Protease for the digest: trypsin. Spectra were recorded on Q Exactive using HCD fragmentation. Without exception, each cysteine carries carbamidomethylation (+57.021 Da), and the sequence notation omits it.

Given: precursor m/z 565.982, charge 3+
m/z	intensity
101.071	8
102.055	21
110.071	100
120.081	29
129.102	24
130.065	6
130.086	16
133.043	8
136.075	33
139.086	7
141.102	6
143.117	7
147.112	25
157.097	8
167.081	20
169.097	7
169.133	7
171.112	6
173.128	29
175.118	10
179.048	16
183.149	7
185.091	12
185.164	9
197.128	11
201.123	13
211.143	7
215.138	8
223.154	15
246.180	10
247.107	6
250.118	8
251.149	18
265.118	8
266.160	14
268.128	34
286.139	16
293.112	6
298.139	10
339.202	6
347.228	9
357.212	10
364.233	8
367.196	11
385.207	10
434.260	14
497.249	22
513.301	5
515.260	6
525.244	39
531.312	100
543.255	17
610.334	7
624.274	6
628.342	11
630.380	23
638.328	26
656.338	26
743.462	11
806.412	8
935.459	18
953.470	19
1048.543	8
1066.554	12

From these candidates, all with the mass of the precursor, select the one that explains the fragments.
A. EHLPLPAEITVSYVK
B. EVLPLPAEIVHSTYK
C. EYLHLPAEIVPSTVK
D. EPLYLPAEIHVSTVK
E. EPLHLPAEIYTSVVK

Answer: C
The matched b and y ions number 2 for A, 1 for B, 13 for C, 4 for D and 3 for E.

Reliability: high
Ions assigned: [(147.112, "y(1)"), (246.180, "y(2)"), (347.228, "y(3)"), (434.260, "y(4)"), (531.312, "y(5)"), (266.160, "y(5) 2+"), (630.380, "y(6)"), (743.462, "y(7)"), (293.112, "b(2)"), (543.255, "b(4)"), (656.338, "b(5)"), (953.470, "b(8)"), (1066.554, "b(9)"), (129.102, "y(1)-H2O"), (130.086, "y(1)-NH3"), (513.301, "y(5)-H2O"), (525.244, "b(4)-H2O"), (638.328, "b(5)-H2O"), (806.412, "b(7)-H2O"), (935.459, "b(8)-H2O"), (1048.543, "b(9)-H2O"), (102.055, "a(1)"), (265.118, "a(2)"), (515.260, "a(4)"), (628.342, "a(5)"), (141.102, "internal-PA-CO"), (157.097, "internal-PS-CO"), (167.081, "internal-PS-H2O"), (169.097, "internal-PA"), (169.133, "internal-VP-CO"), (173.128, "internal-TV-CO"), (183.149, "internal-LP-CO"), (185.091, "internal-PS"), (197.128, "internal-VP"), (201.123, "internal-TV"), (211.143, "internal-LP"), (223.154, "internal-LH-CO"), (251.149, "internal-LH"), (268.128, "internal-PST-H2O"), (286.139, "internal-PST"), (298.139, "internal-PAE"), (364.233, "internal-LHL"), (385.207, "internal-VPST"), (110.071, "Imm-H"), (136.075, "Imm-Y")]